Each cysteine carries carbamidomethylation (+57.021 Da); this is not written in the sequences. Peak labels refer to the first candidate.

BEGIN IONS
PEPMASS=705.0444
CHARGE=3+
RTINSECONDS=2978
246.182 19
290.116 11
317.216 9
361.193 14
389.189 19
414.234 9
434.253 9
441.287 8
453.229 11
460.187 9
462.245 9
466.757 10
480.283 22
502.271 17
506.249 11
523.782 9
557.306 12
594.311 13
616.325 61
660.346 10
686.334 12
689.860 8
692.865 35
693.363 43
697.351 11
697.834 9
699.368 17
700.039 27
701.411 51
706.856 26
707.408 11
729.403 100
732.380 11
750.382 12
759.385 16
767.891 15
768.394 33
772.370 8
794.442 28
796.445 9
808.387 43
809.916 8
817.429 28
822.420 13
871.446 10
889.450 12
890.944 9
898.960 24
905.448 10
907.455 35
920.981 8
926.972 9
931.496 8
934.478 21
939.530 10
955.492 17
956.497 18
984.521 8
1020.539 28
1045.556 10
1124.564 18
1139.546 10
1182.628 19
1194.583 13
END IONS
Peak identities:
246.182	y2
317.216	y3
480.283	y4
707.408	y6
794.442	y7
931.496	y8
1045.556	y9
692.865	y12^2
462.245	b4
616.325	b6
729.403	b7
955.492	b9
1182.628	b11
660.346	b12^2
767.891	b14^2
817.429	b15^2
898.960	b16^2
934.478	b17^2
759.385	b14-NH3^2
434.253	a4
701.411	a7
699.368	parent-NH3^3
693.363	y12^2+i
956.497	b9+i
Candidates:
1) RFSAPGLPELNHSQVYAVK (confidence 99%)
Modifications: none; Calculated monoisotopic mass: 2112.1116 Da; Mass error: -0.1 ppm; Share of listed intensity explained: 52%; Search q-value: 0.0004; Neutral mass: 2112.111 Da
Probably co-isolated: TGMVLVCGEITTK/2 at m/z 704.86, with b3 290.116, b4 389.189, b5 502.271, y7 808.387, y8 907.455, y9 1020.539

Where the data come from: Derived from Adineta vaga. Experimental condition: material: whole animal soluble protein extract. Protein digestion was performed with trypsin. Recorded on timsTOF Pro.